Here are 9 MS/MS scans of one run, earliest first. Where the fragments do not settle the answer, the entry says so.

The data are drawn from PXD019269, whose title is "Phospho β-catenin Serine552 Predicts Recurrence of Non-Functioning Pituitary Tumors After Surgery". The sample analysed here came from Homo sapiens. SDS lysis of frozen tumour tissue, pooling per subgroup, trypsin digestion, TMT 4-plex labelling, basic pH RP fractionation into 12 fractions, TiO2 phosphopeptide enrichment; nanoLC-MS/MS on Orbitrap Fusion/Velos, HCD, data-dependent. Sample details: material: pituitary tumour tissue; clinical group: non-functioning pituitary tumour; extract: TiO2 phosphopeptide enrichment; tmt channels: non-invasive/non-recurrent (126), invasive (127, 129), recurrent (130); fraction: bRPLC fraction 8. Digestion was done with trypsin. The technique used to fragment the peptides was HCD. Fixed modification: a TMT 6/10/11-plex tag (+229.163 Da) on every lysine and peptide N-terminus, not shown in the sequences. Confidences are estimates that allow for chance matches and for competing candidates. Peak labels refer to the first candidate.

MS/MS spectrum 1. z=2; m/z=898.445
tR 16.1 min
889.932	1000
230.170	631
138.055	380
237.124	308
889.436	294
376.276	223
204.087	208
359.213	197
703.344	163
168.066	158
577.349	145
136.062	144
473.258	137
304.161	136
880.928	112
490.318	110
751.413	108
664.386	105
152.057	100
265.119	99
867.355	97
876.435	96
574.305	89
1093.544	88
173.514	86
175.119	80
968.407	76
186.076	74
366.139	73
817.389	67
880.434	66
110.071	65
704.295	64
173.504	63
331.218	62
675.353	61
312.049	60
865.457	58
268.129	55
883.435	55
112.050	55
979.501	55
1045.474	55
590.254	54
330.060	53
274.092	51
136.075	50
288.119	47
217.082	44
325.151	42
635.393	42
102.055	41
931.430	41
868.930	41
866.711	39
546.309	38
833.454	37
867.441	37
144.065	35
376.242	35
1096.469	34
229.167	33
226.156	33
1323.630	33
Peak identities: y1+ +K = 376.276, y2+ +N = 490.318, y3+ +S = 577.349, y4+ +S = 664.386, y5+ +S = 751.413, y6+ +N = 865.457, y7+ +N = 979.501, y8+ +N = 1093.544, y10+ +TE = 1323.630, b1+ +E = 359.213, b2+ +N = 473.258, b3+ +T = 574.305, b4+ +E = 703.344, b5+ +N = 817.389, b6+ +N = 931.430, b7+ +N = 1045.474, a1+ = 331.218, a3+ = 546.309, a4+ = 675.353, p-H2O++ = 889.436, p-NH3++ = 889.932, immonium E = 102.055, whole tag = 230.170
Possible peptides:
1) ENTENNNSSSNK (confidence 0.99)
Formula: C65[13C]8H120N20[15N]2O30; Matched intensity: 53%; Cleavages seen: 11 of 11; Protein: Homeobox protein SIX1 (SIX1, Q15475); Taxon: Homo sapiens

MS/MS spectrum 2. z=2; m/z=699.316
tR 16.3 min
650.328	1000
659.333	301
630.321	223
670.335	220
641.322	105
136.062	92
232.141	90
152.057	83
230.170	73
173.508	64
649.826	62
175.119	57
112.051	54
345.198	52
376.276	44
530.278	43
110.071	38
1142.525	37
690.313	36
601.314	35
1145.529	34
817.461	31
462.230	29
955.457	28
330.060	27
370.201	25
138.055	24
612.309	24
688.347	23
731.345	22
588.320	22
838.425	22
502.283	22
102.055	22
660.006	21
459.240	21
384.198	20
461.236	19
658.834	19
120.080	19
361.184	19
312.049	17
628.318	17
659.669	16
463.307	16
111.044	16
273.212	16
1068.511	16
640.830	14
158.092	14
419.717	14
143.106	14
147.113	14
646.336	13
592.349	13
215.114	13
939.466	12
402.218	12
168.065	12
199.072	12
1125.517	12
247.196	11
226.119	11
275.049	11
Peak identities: y1+ +R = 175.119, y2+ +G = 232.141, y3+ +E = 361.184, y4+ +T = 462.230, y6+ +PA = 630.321, b1+ +D = 345.198, b2+ +G = 402.218, b3+ +G = 459.240, b4+ +A = 530.278, b5+ +A = 601.314, y1-NH3+ = 158.092, y2-NH3+ = 215.114, y6-H2O+ = 612.309, y11-H3PO4+ = 955.457, b6-H3PO4+ = 670.335, b8-H3PO4+ = 838.425, b9-H3PO4+ = 939.466, b10-H3PO4+ = 1068.511, a4+ = 502.283, p-H3PO4++ = 650.328, p-H2O++ = 690.313, immonium E = 102.055, whole tag = 230.170
Possible peptides:
1) DGGAAS(ph)PATEGR (confidence 0.99)
Formula: C50[13C]4H90N16[15N]O24P; Matched intensity: 59%; Cleavages seen: 10 of 11; Protein: CLIP-associating protein 1 (CLASP1, Q7Z460); Taxon: Homo sapiens

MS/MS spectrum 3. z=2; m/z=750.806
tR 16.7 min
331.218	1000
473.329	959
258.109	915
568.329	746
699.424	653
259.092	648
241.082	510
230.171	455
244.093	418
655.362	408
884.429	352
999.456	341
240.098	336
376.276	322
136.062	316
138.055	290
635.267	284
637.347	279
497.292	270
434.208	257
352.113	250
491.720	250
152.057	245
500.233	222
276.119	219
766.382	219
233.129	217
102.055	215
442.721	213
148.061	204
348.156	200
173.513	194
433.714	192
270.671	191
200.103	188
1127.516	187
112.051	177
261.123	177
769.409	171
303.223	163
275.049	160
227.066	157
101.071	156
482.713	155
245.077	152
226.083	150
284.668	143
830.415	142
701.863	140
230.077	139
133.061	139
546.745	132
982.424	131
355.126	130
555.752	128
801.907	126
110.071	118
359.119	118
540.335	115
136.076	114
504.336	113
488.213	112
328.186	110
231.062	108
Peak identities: y1+ +E = 148.061, y2+ +Q = 276.119, b1+ +T = 331.218, b7+ = 982.424, y2-H2O+ = 258.109, y2-NH3+ = 259.092, b3-H3PO4+ = 497.292, b4-H3PO4+ = 568.329, b5-H3PO4+ = 655.362, b6-H3PO4+ = 769.409, b7-H3PO4+ = 884.429, b8-H3PO4+ = 999.456, b9-H3PO4+ = 1127.516, a1+ = 303.223, int DDQ = 359.119, immonium Q = 101.071, immonium E = 102.055, whole tag = 230.171
Possible peptides:
1) TPS(ph)ASNDDQQE (confidence 0.95)
Formula: C53[13C]4H91N15[15N]O29P; Matched intensity: 39%; Cleavages seen: 4 of 10; Protein: Small glutamine-rich tetratricopeptide repeat-containing protein alpha (SGTA, O43765); Taxon: Homo sapiens

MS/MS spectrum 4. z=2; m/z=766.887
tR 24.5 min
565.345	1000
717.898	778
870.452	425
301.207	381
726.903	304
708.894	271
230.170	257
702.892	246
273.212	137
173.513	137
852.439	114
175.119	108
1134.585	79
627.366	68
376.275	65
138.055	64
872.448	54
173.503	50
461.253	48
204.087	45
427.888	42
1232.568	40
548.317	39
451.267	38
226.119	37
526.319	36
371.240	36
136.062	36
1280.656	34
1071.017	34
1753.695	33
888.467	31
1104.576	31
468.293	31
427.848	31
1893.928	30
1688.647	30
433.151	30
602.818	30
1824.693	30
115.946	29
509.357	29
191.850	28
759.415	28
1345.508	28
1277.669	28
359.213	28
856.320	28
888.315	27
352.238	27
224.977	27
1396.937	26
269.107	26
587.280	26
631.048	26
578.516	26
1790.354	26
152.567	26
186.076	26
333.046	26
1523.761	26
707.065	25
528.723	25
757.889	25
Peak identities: y1+ +R = 175.119, y3+ +PV = 371.240, y4+ +P = 468.293, y5+ +P = 565.345, y11+ = 1232.568, b1+ +A = 301.207, b3+ +PQ = 526.319, b4+ +T = 627.366, y4-NH3+ = 451.267, y5-NH3+ = 548.317, y11-H3PO4+ = 1134.585, b7-H3PO4+ = 870.452, a1+ = 273.212, p-H3PO4++ = 717.898, p-H2O++ = 757.889, int PQ = 226.119, whole tag = 230.170
Possible peptides:
1) APQTSSS(ph)PPPVR (confidence 0.70)
2) APQTS(ph)SSPPPVR (confidence 0.15)
3) APQTSS(ph)SPPPVR (confidence 0.10)
Localization is not certain.
Protein: Serine/arginine repetitive matrix protein 1 (SRRM1, Q8IYB3); Taxon: Homo sapiens

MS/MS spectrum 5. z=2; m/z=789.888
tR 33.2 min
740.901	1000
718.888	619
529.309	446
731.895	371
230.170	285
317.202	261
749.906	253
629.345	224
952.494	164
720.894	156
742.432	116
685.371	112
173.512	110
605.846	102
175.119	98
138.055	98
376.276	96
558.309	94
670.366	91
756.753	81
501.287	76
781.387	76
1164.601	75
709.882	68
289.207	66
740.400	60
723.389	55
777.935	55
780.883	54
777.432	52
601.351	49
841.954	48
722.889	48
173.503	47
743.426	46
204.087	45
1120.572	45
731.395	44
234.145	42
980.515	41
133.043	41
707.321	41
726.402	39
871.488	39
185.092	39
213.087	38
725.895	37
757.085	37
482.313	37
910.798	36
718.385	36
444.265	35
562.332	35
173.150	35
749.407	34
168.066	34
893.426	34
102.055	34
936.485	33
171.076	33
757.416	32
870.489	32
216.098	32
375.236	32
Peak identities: y1+ +R = 175.119, y3+ +SL = 375.236, y5+ +PG = 529.309, b1+ +S = 317.202, b3+ +PS = 501.287, b5+ +PS = 685.371, y10-H3PO4+ = 980.515, y12-H3PO4+ = 1164.601, b8-H3PO4+ = 952.494, a1+ = 289.207, p-H3PO4++ = 740.901, p-H2O++ = 780.883, whole tag = 230.170, p-H2O++ iso1 = 781.387
Possible peptides:
1) SPSPSPTS(ph)PGSLR (confidence 0.90)
Formula: C61[13C]4H109N17[15N]O25P; Matched intensity: 41%; Cleavages seen: 6 of 12; Protein: Serine/threonine-protein kinase DCLK1 (DCLK1, O15075); Taxon: Homo sapiens

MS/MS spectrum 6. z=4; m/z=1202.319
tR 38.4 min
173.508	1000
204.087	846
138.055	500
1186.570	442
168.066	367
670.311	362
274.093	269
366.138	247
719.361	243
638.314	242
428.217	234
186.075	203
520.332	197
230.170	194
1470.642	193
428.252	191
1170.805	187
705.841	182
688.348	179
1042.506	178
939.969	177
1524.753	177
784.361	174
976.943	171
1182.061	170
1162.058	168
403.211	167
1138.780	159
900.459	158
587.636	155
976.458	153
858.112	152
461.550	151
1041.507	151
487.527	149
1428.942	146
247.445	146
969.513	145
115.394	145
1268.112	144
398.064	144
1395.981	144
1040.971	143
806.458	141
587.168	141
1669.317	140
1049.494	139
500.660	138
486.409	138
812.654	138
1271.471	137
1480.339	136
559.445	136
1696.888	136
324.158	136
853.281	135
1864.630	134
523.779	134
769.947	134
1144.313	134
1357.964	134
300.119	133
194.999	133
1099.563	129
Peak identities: y3+ +GSK = 520.332, y6+ +SQA = 806.458, b4+ = 719.361, b6+ +QE = 976.458, b9++ +EPH = 670.311, b11++ +VE = 784.361, b14++ +EQQ = 976.943, b15++ +Q = 1040.971, b7-CH4SO+ = 1041.507, whole tag = 230.170, b7-CH4SO+ iso1 = 1042.506
Possible peptides:
1) M(ox)QVDQEEPHVEEQQQQTPAENKAESEEM(ox)ETSQAGSK (confidence 0.60)

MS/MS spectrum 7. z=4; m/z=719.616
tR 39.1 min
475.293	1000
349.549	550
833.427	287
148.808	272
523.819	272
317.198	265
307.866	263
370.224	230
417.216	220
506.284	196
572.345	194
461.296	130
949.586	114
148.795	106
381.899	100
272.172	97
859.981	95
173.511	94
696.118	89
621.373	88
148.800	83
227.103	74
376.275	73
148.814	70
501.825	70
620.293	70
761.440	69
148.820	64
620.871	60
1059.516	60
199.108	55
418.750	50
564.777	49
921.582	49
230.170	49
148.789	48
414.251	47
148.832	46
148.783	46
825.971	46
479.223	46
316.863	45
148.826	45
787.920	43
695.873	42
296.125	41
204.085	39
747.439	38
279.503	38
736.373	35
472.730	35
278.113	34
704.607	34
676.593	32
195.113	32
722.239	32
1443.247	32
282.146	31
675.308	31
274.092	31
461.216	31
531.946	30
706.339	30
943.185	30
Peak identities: y2+ +PR = 272.172, y4+ +PH = 506.284, y6+ +TE = 736.373, y7+ +P = 833.427, y7++ = 417.216, y9+ +PE = 1059.516, b5++ = 370.224, b6++ +P = 418.750, b7+ +L = 949.586, b7++ = 475.293, b8++ +P = 523.819, b9++ +P = 572.345, b10++ +P = 620.871, b13++ +PPS = 761.440, y8-H2O++ = 472.730, y10-H3PO4++ = 564.777, b15-H3PO4++ = 859.981, a7+ = 921.582, int PP = 195.113, int PT = 199.108, int PE = 227.103, int PPS = 282.146, int EPHP = 461.216, whole tag = 230.170, b10++ iso1 = 621.373
Possible peptides:
1) RPGAQPLPPPPPSQS(ph)PEPTEPHPR (confidence 0.95)
Formula: C122[13C]4H197N35[15N]O39P; Matched intensity: 52%; Cleavages seen: 12 of 23; Protein: Methyl-CpG-binding domain protein 1 (MBD1, Q9UIS9); Taxon: Homo sapiens

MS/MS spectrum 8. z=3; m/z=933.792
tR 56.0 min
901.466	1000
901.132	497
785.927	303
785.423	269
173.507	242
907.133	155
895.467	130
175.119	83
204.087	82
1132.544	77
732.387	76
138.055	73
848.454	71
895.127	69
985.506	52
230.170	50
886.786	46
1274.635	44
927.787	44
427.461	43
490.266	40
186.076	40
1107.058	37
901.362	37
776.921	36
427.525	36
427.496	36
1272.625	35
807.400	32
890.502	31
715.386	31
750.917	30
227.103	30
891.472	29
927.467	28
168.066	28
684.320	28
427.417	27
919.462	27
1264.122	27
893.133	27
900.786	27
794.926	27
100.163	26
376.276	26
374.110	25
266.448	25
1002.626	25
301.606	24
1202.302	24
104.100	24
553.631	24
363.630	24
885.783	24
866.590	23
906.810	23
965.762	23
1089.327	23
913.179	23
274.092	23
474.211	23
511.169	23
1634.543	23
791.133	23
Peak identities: y1+ +R = 175.119, y4+ +SVE = 490.266, y6+ +IE = 732.387, y10+ = 1132.544, b6+ = 848.454, b12++ = 750.917, y17-H3PO4++ = 927.467, b13-H3PO4++ = 785.423, b17-H3PO4++ = 985.506, p-H3PO4+++ = 901.132, p-H2O+++ = 927.787, whole tag = 230.170, b13-H3PO4++ iso1 = 785.927, p-H3PO4+++ iso1 = 901.466
Possible peptides:
1) STSTLEIQPSRAS(ph)PTSDIESVER (confidence 0.90)
Formula: C110[13C]4H193N31[15N]O47P; Matched intensity: 57%; Cleavages seen: 6 of 22; Protein: DDB1- and CUL4-associated factor 5 (DCAF5, Q96JK2); Taxon: Homo sapiens

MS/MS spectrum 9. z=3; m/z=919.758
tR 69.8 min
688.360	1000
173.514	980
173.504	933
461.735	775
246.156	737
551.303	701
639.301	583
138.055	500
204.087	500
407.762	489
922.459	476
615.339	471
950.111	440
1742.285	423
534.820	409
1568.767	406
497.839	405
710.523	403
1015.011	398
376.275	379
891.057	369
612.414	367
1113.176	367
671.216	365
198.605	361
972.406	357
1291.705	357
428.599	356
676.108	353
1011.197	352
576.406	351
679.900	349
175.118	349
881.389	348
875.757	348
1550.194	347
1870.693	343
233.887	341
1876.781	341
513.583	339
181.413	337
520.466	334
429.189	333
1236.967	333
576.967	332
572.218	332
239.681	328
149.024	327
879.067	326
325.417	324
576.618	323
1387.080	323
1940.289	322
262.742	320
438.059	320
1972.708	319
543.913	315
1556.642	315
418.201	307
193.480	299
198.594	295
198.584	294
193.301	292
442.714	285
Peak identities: y1+ +R = 175.118, y2+ +A = 246.156, y4+ +GD = 418.201, b3+ +ASY = 551.303, b4+ +H = 688.360, b6+ +FS = 922.459, b6++ = 461.735, b9++ +PEE = 639.301
Possible peptides:
1) ASYHFSPEELDENTS(ph)PLLGDAR (confidence 0.80)
2) ASYHFSPEELDENT(ph)SPLLGDAR (confidence 0.10)
Localization is not certain.
Protein: Transforming acidic coiled-coil-containing protein 1 (TACC1, O75410); Taxon: Homo sapiens